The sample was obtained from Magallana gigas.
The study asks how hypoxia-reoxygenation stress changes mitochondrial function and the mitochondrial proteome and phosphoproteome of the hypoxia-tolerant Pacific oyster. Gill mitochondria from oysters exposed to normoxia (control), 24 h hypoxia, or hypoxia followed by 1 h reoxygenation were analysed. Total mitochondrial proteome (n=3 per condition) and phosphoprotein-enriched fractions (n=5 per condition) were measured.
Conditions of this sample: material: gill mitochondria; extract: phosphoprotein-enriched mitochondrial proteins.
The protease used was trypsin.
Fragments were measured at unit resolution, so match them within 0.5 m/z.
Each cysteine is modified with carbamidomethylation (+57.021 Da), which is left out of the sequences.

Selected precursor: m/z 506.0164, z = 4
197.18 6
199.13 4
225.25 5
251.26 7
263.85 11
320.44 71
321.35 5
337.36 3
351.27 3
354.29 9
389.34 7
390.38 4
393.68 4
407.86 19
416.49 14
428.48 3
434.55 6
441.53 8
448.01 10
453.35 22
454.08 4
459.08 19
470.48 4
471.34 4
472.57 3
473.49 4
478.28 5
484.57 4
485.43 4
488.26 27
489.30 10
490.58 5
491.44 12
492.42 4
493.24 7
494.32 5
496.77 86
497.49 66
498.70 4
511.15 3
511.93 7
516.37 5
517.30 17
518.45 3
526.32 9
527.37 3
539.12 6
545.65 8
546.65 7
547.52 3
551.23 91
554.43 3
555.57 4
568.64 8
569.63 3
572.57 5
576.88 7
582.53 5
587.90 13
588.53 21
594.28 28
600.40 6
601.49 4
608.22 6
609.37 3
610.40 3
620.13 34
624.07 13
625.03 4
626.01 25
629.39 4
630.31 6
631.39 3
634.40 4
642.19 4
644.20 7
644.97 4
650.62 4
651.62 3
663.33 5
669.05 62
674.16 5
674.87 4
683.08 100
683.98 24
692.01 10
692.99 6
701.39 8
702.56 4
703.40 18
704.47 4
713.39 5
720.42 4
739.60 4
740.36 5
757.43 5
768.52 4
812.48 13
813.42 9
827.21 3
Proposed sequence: QLEYLQHQLNDLHLEK (0.99)
Chemical formula: C90H141N25O28
Theoretical neutral mass: 2020.0378 Da
Intensity explained: 41%
Cleavages seen: 8 of 15
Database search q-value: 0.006
Order not fixed by the main ion series: Q1-L2, H7-Q8, L9-D11, H13-K16
Fragment annotation: 263.85 y4^2; 320.44 y5^2; 416.49 y10^3; 459.08 y11^3; 491.44 y8^2; 496.77 y12^3; 517.30 b4-NH3; 518.45 b4-NH3+i; 526.32 y4; 527.37 y4+i; 551.23 y13^3; 594.28 y14^3; 624.07 y10^2; 683.08 b11-H2O^2; 692.01 b11^2